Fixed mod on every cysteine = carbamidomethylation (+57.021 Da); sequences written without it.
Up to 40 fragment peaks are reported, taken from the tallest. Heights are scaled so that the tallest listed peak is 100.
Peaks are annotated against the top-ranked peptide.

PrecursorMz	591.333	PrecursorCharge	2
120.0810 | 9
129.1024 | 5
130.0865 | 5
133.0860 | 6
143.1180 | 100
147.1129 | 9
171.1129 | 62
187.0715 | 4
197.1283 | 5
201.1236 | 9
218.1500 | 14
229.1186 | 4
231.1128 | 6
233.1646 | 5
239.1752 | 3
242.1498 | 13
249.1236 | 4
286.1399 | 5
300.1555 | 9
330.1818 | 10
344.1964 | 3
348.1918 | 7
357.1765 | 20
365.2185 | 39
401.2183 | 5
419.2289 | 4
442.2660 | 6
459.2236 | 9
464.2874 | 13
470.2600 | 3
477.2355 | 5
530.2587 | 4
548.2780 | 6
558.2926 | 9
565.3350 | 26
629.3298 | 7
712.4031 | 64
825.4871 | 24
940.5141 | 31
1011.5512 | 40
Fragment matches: y(1) +K (147.1129), y(2) +A (218.1500), y(3) +F (365.2185), y(4) +V (464.2874), y(5) +T (565.3350), y(6) +F (712.4031), y(7) +I (825.4871), y(8) +N(+0.98) (940.5141), y(9) +A (1011.5512), b(2) +GL (171.1129), b(3) +A (242.1498), b(4) +N(+0.98) (357.1765), b(5) +I (470.2600), y(1)-H2O (129.1024), y(1)-NH3 (130.0865), y(2)-NH3 (201.1236), y(3)-NH3 (348.1918), a(2) (143.1180), a(5) (442.2660), int. AN(+0.98) (187.0715), int. N(+0.98)I (229.1186), int. FT-H2O (231.1128), int. FT (249.1236), int. LAN(+0.98) (300.1555), int. TVFA (419.2289), int. N(+0.98)IFT (477.2355), immonium F (120.0810)
Putative peptide: GLAN(+0.98)IFTVFAK, 0.99
Elemental formula: C57H88N12O15
Theoretical neutral mass: 1180.6492 Da
Explained intensity: 87%
Bond coverage: 9 of 10
From protein: Complex I assembly factor ACAD9, mitochondrial (ACAD9, Q9H845)
Residues: 218-228
Taxon: Homo sapiens
Precursor neutral mass: 1180.651 Da

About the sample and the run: The biological material was derived from Homo sapiens. The data were collected using HCD fragmentation.